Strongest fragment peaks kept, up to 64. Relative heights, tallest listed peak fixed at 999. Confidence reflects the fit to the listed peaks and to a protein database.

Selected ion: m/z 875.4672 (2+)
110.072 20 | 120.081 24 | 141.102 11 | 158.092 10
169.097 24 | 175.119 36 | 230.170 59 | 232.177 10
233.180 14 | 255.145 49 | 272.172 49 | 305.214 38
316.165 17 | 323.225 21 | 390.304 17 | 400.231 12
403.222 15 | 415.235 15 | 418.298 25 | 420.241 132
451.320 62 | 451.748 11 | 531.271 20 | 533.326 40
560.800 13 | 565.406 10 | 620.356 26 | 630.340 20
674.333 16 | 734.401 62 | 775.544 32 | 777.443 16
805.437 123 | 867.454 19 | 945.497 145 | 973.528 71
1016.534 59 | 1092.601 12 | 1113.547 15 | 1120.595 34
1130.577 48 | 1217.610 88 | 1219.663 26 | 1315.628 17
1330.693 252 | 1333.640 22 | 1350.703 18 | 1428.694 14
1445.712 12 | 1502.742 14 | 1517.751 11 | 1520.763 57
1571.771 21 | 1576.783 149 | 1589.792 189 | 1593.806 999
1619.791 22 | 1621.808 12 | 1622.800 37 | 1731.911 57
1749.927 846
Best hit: [TMTpro]-DLSNAPAFVMQPR
Estimated probability: 0.99
Molecular formula: C71[13C]7H125N19[15N]2O22S; Calculated monoisotopic mass: 1748.9204 Da; Error: -0.3 ppm; Bond coverage: 11 of 12; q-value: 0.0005
What each peak is: 1749.927: p | 1330.693: y12 | 945.497: y8 | 420.241: b1 | 805.437: b5 | 1217.610: y11 | 973.528: b7 | 734.401: b4 | 1016.534: y9 | 255.145: y2-17 | 272.172: y2 | 1130.577: y10 | 533.326: b2 | 305.214: tag ion | 175.119: y1 | 1120.595: b8 | 1219.663: b9 | 620.356: b3 | 120.081: imm F | 630.340: y5 | 531.271: y4 | 1350.703: b10 | 316.165: internal PAF | 674.333: internal PAFVMQ | 777.443: a5 | 1113.547: y10-17 | 415.235: internal PAFV | 400.231: y3 | 1092.601: a8 | 158.092: y1-17

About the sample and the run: The biological material was derived from Python bivittatus. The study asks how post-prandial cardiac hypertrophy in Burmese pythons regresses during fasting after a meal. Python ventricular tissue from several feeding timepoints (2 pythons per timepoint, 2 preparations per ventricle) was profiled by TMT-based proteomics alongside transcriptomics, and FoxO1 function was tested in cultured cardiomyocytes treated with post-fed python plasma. Ventricle lysed in SDS buffer, reduced/alkylated, SP3 digestion with Lys-C/trypsin, TMTpro 16-plex labelling, high-pH reversed-phase fractionation into 12 fractions, nano C18 LC on Q Exactive HF-X, HCD MS2 data-dependent top-15. Recorded for this sample: material: heart ventricle tissue; mixed: pooled feeding timepoints (TMT multiplex). The digest was prepared with trypsin. MS instrument: Q Exactive HF-X. Processing: isotope clusters collapsed and converted to charge 1; other peaks left as measured.